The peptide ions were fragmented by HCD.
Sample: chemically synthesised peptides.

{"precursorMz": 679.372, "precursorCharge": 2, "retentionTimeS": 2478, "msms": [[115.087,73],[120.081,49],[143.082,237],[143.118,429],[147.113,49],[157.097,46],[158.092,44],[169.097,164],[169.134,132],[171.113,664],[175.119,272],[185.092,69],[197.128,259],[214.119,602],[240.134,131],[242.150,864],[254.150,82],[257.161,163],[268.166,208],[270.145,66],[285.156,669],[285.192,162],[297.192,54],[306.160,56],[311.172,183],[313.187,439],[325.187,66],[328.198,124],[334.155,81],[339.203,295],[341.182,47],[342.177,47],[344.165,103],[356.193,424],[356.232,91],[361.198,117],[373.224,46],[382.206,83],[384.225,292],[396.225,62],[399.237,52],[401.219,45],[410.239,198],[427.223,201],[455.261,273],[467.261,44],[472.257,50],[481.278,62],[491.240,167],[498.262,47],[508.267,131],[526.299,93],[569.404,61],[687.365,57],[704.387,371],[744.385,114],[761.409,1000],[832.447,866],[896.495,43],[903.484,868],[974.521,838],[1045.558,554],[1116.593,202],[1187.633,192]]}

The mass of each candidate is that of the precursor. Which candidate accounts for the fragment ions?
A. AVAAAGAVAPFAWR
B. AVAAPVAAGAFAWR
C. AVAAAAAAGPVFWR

C, AVAAAAAAGPVFWR.

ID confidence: 0.99
Peaks accounted for: 761.41 = y6 | 903.48 = y8 | 832.45 = y7 | 242.15 = b3 | 974.52 = y9 | 285.16 = internal AAAA | 171.11 = b2 | 214.12 = internal AAA | 1045.56 = y10 | 313.19 = b4 | 143.12 = a2 | 704.39 = y5 | 384.23 = b5 | 455.26 = b6 | 175.12 = y1 | 197.13 = internal PV | 143.08 = internal AA | 1116.59 = y11 | 1187.63 = y12 | 491.24 = y3-NH3 | 285.19 = a4 | 169.13 = internal PV-CO | 508.27 = y3 | 361.20 = y2 | 744.39 = y6-NH3 | 526.30 = b7 | 356.23 = a5 | 254.15 = internal GPV | 334.16 = internal FW | 115.09 = internal AA-CO | 325.19 = internal AGPV | 687.37 = y5-NH3 | 306.16 = internal FW-CO | 120.08 = Imm-F | 401.22 = internal GPVF | 158.09 = y1-NH3